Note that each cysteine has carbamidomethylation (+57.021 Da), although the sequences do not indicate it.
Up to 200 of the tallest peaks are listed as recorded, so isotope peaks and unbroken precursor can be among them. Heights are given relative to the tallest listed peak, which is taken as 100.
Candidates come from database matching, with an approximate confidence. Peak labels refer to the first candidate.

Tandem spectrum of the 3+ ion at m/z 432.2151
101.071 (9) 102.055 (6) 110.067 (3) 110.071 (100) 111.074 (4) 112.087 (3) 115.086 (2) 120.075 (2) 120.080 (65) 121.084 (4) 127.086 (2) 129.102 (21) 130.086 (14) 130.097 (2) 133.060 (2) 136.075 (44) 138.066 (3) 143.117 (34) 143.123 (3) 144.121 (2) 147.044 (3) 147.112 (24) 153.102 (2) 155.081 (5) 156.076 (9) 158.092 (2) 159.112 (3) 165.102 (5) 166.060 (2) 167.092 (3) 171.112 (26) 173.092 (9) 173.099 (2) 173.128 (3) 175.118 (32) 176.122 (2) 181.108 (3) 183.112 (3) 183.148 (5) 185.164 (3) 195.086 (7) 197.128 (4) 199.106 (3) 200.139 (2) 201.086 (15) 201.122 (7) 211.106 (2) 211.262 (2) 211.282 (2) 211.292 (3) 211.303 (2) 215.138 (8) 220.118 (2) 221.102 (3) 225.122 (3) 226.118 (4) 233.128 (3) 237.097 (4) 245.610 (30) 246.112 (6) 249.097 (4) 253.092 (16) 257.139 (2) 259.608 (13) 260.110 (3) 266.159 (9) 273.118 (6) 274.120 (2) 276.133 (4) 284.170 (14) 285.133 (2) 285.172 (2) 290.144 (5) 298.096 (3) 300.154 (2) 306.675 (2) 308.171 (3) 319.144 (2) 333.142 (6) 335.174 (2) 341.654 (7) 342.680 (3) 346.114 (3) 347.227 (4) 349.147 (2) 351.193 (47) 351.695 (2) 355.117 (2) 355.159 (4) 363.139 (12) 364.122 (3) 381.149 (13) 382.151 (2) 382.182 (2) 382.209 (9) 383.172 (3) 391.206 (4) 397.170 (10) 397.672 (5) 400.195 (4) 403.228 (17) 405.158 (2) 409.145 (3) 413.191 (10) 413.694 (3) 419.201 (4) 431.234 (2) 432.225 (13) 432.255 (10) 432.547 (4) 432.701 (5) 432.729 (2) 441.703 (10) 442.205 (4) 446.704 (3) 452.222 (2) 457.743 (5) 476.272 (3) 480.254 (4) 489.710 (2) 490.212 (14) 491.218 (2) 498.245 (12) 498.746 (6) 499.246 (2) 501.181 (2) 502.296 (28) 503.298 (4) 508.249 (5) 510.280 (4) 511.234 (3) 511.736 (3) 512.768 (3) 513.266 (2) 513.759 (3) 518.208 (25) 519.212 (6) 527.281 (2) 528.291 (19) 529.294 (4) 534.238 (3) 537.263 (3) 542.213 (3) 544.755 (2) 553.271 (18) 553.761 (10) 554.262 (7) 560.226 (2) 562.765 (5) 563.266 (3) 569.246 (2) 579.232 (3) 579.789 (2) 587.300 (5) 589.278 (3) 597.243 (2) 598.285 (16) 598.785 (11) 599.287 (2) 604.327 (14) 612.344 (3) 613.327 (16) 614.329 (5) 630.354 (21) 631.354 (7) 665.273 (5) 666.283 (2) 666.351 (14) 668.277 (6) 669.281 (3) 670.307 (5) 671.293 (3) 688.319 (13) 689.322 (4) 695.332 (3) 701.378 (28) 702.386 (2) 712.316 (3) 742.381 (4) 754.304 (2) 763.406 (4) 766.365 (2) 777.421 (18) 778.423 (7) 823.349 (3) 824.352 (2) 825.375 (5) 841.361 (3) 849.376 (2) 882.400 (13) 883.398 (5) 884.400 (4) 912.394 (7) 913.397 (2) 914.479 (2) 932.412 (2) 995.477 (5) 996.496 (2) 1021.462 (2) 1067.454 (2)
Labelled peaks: 147.11 (y(1)), 284.17 (y(2)), 528.29 (y(4)), 688.32 (y(5)), 825.38 (y(6)), 413.19 (y(6)^2), 882.40 (y(7)), 441.70 (y(7)^2), 995.48 (y(8)), 498.25 (y(8)^2), 562.77 (y(9)^2), 598.29 (y(10)^2), 171.11 (b(2)), 300.15 (b(3)), 129.10 (y(1)-18), 130.09 (y(1)-17), 266.16 (y(2)-18), 510.28 (y(4)-18), 671.29 (y(5)-17), 553.76 (y(9)-18^2), 589.28 (y(10)-18^2), 153.10 (b(2)-18), 143.12 (a(2)), 308.17 (int LGH), 355.12 (int GHC), 382.18 (int PFH), 405.16 (int CPF), 542.21 (int HCPF), 102.06 (E immonium), 110.07 (H immonium), 120.08 (F immonium), 111.07 (H immonium 13C), 121.08 (F immonium 13C), 144.12 (a(2) 13C), 285.17 (y(2) 13C), 413.69 (y(6)^2 13C), 442.21 (y(7)^2 13C), 498.75 (y(8)^2 13C), 499.25 (y(8)^2 13C2), 529.29 (y(4) 13C), 554.26 (y(9)-18^2 13C), 563.27 (y(9)^2 13C), 598.79 (y(10)^2 13C), 599.29 (y(10)^2 13C2), 689.32 (y(5) 13C), 883.40 (y(7) 13C), 884.40 (y(7) 13C2)
Sequence: VAELGHCPFHK (99%)
Modified residues: only the fixed ones
Chemical formula: C58H87N17O15S
Theoretical neutral mass: 1293.6288 Da
Precursor mass error: -4.1 ppm
Explained intensity: 36%
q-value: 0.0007

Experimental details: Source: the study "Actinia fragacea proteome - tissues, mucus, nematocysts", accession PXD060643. Taxonomy: Actinia fragacea. Sample conditions: extract: SDT buffer protein extract, trypsin digest. Proteolysis: trypsin. How were the spectra acquired? On Q Exactive HF, using HCD.